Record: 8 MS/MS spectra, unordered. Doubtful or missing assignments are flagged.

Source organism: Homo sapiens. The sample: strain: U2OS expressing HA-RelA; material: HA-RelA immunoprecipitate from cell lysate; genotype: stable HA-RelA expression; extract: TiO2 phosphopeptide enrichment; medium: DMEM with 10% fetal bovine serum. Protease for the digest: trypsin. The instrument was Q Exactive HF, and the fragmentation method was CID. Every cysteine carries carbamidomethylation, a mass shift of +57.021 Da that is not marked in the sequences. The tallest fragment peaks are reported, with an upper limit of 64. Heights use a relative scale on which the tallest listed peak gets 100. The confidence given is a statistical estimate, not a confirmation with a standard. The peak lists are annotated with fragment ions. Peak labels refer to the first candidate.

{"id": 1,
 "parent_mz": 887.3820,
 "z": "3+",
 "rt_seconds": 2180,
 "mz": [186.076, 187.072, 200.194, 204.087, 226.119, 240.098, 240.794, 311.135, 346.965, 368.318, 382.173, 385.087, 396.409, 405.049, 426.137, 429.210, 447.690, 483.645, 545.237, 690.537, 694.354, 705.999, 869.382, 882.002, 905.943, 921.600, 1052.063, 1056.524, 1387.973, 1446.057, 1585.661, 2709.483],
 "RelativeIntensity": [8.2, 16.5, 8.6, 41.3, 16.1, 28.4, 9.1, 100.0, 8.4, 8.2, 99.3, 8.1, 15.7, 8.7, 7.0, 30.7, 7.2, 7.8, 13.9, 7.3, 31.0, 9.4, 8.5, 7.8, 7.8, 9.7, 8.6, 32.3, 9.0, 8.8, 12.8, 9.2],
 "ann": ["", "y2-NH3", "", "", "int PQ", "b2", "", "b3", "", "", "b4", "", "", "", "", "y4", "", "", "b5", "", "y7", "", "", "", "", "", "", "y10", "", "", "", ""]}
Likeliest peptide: (pyro)-QQAAYYAQTS(ph)PQGM(ox)PQHPPAPQGQ, probability 0.75; (pyro)-QQAAYYAQT(ph)SPQGM(ox)PQHPPAPQGQ, probability 0.05; (pyro)-QQAAYY(ph)AQTSPQGM(ox)PQHPPAPQGQ, probability 0.05
Organism: Homo sapiens; Neutral mass: 2659.124 Da

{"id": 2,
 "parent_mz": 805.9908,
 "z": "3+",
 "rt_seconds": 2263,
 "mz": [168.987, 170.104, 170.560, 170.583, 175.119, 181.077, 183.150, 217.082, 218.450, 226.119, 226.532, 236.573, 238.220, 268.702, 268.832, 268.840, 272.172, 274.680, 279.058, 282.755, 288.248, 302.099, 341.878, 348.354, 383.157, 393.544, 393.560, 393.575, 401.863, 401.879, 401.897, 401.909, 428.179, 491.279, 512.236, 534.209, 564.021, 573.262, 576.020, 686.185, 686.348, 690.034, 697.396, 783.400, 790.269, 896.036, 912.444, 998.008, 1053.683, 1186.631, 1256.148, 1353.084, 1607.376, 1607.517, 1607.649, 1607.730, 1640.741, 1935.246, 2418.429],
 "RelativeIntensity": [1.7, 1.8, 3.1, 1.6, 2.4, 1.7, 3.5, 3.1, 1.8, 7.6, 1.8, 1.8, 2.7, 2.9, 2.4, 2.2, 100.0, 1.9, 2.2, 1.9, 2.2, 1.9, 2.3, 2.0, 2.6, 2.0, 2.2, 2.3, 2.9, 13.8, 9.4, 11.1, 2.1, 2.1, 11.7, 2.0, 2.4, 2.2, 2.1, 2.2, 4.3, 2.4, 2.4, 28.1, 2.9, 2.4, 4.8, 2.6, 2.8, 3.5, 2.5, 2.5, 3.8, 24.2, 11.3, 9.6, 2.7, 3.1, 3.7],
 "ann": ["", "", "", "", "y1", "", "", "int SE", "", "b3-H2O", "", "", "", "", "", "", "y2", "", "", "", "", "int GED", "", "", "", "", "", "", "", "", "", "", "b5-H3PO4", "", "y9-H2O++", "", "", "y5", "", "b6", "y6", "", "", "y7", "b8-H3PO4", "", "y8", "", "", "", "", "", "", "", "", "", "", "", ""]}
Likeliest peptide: GSVS(ph)DCSDGTSELEEPLGEDPR, probability 0.40; GS(ph)VSDCSDGTSELEEPLGEDPR, probability 0.40
Neutral mass: 2414.951 Da

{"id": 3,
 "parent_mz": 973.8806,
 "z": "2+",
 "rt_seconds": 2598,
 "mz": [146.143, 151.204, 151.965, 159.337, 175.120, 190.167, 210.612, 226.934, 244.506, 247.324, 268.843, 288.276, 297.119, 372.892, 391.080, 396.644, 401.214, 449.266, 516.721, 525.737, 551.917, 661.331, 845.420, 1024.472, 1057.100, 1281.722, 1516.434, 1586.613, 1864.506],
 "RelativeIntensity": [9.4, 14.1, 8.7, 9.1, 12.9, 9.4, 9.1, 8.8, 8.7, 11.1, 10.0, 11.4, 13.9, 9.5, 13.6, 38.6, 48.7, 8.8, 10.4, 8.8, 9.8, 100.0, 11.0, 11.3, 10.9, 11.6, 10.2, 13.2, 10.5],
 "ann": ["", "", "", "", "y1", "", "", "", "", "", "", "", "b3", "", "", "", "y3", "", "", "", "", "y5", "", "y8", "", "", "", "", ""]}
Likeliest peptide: (pyro)-QNAQSS(ph)DESFEPYPER, probability 0.45; (pyro)-QNAQS(ph)SDESFEPYPER, probability 0.40
Organism: Homo sapiens; Neutral mass: 1945.747 Da

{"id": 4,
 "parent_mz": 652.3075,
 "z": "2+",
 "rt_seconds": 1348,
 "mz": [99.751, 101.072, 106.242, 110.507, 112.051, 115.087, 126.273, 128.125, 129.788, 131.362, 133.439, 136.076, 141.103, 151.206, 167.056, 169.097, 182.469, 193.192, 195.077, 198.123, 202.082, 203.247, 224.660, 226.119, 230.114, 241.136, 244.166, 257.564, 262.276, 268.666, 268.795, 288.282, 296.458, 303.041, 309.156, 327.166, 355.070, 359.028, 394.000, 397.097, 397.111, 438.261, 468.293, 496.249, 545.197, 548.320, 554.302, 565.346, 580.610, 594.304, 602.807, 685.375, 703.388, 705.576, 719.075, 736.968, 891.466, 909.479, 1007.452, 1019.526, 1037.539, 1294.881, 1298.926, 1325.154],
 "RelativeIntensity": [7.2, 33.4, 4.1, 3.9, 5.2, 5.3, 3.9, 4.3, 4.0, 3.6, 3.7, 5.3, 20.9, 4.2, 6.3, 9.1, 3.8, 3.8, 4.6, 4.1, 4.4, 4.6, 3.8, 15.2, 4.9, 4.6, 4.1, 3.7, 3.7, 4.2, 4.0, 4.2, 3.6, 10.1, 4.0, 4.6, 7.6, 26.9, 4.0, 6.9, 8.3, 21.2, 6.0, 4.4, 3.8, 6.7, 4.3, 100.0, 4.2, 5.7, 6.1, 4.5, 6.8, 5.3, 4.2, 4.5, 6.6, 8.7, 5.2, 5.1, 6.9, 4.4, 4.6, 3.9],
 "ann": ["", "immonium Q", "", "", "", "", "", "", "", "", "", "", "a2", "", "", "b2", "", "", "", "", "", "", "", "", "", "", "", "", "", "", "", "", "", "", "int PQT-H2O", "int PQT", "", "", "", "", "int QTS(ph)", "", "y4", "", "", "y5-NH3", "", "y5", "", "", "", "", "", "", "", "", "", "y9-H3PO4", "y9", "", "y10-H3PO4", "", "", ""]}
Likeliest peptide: APQTS(ph)SSPPPVR, probability 0.40; APQT(ph)SSSPPPVR, probability 0.25; APQTSSS(ph)PPPVR, probability 0.15; APQTSS(ph)SPPPVR, probability 0.05
Organism: Homo sapiens; Neutral mass: 1302.600 Da

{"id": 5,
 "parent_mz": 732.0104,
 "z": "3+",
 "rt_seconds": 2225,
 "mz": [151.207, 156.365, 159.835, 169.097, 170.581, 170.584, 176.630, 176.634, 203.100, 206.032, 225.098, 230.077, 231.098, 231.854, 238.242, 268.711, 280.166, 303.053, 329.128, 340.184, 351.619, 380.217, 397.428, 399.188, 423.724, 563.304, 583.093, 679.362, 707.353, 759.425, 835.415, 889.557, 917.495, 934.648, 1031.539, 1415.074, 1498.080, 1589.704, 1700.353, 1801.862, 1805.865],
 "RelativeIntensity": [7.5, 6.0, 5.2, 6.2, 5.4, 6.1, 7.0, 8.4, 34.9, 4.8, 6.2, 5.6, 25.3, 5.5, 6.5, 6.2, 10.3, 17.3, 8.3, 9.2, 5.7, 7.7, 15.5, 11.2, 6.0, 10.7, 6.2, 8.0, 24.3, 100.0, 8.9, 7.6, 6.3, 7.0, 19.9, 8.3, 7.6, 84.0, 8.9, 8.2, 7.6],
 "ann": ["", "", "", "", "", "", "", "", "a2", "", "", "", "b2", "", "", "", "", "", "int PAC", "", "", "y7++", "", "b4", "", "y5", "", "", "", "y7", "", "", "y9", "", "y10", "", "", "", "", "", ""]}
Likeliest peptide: TEPACVS(ph)PIQNSAPVSDLTK, probability 0.90
Modified residues: phosphorylation on S7; Mass error: +3.1 ppm; Bonds covered: 6 of 19; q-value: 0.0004; Organism: Homo sapiens; Neutral mass: 2193.009 Da

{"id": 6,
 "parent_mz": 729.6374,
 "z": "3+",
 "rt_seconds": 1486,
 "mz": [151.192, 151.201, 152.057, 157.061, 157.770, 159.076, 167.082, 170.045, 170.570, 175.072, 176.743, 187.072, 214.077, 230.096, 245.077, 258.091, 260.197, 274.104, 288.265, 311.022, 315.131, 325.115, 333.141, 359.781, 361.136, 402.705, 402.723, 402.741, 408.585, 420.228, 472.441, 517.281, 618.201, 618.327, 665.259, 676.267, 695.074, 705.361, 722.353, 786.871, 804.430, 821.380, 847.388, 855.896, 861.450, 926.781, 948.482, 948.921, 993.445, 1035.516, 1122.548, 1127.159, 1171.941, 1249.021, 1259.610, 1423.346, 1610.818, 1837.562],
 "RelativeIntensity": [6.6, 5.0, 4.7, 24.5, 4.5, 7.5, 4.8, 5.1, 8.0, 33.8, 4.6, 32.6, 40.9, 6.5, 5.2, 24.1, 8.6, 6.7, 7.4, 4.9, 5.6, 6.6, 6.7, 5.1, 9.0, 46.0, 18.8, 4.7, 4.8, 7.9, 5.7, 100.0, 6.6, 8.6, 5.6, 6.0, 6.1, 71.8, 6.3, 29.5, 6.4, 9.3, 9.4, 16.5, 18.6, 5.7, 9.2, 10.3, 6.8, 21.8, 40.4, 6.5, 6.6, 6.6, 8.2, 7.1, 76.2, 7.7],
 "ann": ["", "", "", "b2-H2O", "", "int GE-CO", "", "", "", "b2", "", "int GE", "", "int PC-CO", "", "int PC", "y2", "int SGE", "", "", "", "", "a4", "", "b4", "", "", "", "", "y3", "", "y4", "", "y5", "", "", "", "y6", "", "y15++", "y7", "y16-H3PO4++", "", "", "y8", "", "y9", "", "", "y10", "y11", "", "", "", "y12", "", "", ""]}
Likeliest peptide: SSGESS(ph)PSEHSSSGVSTPCLK, probability 0.95
Modified residues: phosphorylation on S6; Mass error: +3.2 ppm; Bonds covered: 14 of 20; Organism: Homo sapiens; Neutral mass: 2185.890 Da

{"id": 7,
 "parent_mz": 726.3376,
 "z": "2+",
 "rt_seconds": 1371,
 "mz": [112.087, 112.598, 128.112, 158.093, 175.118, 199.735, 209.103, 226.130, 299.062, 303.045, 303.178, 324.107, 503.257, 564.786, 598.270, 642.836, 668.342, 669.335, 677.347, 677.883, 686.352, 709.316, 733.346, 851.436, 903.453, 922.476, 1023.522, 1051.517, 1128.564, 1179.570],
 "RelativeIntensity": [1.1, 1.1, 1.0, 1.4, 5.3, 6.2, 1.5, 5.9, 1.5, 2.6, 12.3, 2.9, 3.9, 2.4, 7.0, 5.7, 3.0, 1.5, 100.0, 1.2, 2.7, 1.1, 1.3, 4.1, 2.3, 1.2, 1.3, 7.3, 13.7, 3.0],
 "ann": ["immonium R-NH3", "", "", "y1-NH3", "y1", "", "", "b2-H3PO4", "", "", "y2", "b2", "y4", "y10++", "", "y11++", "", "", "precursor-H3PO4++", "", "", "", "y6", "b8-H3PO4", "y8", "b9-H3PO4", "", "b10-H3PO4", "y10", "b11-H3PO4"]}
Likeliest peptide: S(ph)RPQGLTEAEQR, probability 0.99
Modified residues: phosphorylation on S1; Mass error: +2.8 ppm; Bonds covered: 7 of 11; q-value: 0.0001; Organism: Homo sapiens; Neutral mass: 1450.661 Da

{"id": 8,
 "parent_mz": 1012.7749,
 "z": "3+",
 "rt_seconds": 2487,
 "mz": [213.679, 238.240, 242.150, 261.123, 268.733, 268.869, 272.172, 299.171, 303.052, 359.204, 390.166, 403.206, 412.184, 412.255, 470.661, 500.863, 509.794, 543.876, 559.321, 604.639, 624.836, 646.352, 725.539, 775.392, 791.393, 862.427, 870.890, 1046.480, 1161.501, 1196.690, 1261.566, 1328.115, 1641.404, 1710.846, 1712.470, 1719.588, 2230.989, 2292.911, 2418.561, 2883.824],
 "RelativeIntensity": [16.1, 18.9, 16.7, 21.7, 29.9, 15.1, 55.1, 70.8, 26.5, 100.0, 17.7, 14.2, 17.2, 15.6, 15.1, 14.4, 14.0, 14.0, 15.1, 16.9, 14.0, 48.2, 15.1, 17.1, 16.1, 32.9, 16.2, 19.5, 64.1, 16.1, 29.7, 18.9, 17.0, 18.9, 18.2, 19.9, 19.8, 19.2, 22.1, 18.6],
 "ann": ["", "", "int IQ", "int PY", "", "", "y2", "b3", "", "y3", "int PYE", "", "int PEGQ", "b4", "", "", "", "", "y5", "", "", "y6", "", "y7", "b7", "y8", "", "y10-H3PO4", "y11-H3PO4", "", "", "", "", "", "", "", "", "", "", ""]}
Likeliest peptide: GIQLYDTPYEPEGQSVDS(ph)DSESTVSPR, probability 0.90
Modified residues: phosphorylation on S18; Mass error: +3.5 ppm; Bonds covered: 9 of 26; Organism: Homo sapiens; Neutral mass: 3035.303 Da